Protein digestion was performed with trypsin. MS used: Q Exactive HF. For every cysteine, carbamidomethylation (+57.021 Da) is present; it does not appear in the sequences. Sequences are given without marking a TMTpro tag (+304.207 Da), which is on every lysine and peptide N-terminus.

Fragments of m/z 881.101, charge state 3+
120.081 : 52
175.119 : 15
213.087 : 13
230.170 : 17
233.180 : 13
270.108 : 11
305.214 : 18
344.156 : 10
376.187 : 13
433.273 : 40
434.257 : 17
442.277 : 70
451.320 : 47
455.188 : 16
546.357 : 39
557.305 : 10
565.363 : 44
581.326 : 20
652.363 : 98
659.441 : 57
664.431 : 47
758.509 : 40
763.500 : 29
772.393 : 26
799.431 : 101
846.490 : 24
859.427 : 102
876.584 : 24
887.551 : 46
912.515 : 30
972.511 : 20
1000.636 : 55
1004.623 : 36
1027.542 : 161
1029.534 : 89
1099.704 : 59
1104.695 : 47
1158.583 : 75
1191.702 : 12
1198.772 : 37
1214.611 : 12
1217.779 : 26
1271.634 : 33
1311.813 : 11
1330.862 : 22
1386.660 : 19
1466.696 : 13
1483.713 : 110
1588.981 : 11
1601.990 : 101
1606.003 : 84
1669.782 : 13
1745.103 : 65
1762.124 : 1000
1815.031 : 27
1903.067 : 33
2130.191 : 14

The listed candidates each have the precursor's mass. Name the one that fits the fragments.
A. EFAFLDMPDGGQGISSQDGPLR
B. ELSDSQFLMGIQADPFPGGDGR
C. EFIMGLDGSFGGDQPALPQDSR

It's A: EFAFLDMPDGGQGISSQDGPLR. The matched b and y ions number 19 for A, 2 for B and 3 for C.

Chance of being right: 99%
Fragment annotation: [(120.081, "imm(F)"), (175.119, "y1"), (270.108, "int(PDG)"), (305.214, "tag ion"), (376.187, "int(FLD)"), (434.257, "b1"), (442.277, "y4"), (455.188, "int(PDGGQ)"), (557.305, "y5"), (581.326, "b2"), (652.363, "b3"), (772.393, "y7"), (799.431, "b4"), (859.427, "y8"), (912.515, "b5"), (972.511, "y9"), (1027.542, "b6"), (1029.534, "y10"), (1158.583, "b7"), (1214.611, "y12"), (1271.634, "y13"), (1386.660, "y14"), (1466.696, "b11-H2O"), (1483.713, "y15"), (1669.782, "b13")]